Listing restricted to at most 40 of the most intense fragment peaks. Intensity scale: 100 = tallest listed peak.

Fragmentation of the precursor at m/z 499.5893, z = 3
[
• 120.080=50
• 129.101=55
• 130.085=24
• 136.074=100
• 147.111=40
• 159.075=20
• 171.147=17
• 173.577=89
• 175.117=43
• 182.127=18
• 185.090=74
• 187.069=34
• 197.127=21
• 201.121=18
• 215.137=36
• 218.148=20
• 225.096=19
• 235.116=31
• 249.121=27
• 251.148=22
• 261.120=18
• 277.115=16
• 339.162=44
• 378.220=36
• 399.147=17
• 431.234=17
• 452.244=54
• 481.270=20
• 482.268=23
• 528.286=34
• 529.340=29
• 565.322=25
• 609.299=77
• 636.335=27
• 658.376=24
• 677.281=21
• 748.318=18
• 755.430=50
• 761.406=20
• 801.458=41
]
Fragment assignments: [(147.111, "y(1) +K"), (677.281, "y(5)"), (748.318, "y(6) +A"), (636.335, "b(6)"), (129.101, "y(1)-H2O"), (130.085, "y(1)-NH3")]
Leading candidate: LASHLNLAMC[Methylthio]HLK
Estimated probability: 90%
Not ruled out: none
Modified residues: methylthio (MMTS) blocking on C10; Calculated monoisotopic mass: 1495.7462 Da; Error: -0.1 ppm; Bonds covered: 4 of 12; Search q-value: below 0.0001; Protein match: Peptidyl-prolyl cis-trans isomerase FKBP4 (Fkbp4, P30416); Protein's organism: Mus musculus; Precursor neutral mass: 1495.746 Da

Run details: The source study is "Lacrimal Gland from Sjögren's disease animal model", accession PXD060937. Organism(s): Mus musculus. Sample details: material: lacrimal gland; strain: NOR/LtJ (NOD-derived); health: Sjögren's disease model (dry eye); time: 38 weeks of age; extract: urea lysate, S-Trap tryptic digest. The digesting enzyme was trypsin. Acquisition details: instrument Orbitrap Fusion ETD, fragmentation HCD.